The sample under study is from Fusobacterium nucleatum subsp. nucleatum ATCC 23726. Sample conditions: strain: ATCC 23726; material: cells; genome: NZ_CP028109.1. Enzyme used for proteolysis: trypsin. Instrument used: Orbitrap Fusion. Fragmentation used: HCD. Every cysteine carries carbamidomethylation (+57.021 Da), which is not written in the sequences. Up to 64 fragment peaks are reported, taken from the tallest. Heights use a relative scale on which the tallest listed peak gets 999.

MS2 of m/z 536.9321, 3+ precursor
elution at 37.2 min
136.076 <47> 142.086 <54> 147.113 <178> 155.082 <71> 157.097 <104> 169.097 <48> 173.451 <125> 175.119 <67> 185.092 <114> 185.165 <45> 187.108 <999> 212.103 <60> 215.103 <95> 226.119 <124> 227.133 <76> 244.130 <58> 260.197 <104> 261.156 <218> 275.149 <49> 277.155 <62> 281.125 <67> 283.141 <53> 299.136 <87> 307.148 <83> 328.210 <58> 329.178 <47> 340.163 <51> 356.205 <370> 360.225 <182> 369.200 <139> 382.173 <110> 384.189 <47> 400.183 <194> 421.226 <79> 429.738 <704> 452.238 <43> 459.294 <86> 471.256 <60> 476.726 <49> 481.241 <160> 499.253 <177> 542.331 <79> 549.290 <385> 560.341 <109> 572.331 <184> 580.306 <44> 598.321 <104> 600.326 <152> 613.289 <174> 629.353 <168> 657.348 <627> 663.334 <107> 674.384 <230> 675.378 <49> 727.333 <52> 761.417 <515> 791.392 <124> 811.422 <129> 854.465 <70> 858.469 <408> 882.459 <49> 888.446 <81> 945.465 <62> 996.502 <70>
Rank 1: RAGAPFGPGANPM[+15.9949]HGR, near certain, 99%
Elemental formula: C68H105N25O19S
Mass error: +0.3 ppm
Backbone bonds with an ion: 9 of 15
Protein's organism: Fusobacterium nucleatum
Observed mass: 1607.774 Da
Peak assignments:
* 175.12 = y1 +R
* 369.20 = y3 +HG
* 613.29 = y5 +PM[+15.9949]
* 307.15 = y5²⁺
* 727.33 = y6 +N
* 476.73 = y9²⁺ +PGA
* 356.21 = b4
* 227.13 = b5²⁺ +P
* 600.33 = b6 +F
* 657.35 = b7 +G
* 329.18 = b7²⁺
* 811.42 = b9 +PG
* 882.46 = b10 +A
* 996.50 = b11 +N
* 452.24 = y4-CH4SO
* 549.29 = y5-CH4SO
* 275.15 = y5-CH4SO²⁺
* 663.33 = y6-CH4SO
* 791.39 = y8-CH4SO
* 888.45 = y9-CH4SO
* 945.47 = y10-CH4SO
* 328.21 = a4
* 572.33 = a6
* 629.35 = a7
* 854.47 = a10
* 212.10 = GPG internal
* 226.12 = GAP internal
* 283.14 = ANP internal
* 340.16 = PGAN internal
Probable second peptide in the scan: DVPSNTVVNK (2+, m/z 536.79): y1 147.11, b2 215.10, y2 261.16, y3 360.23, y4 459.29, y5 560.34, y6 674.38, y7 761.42, y8 858.47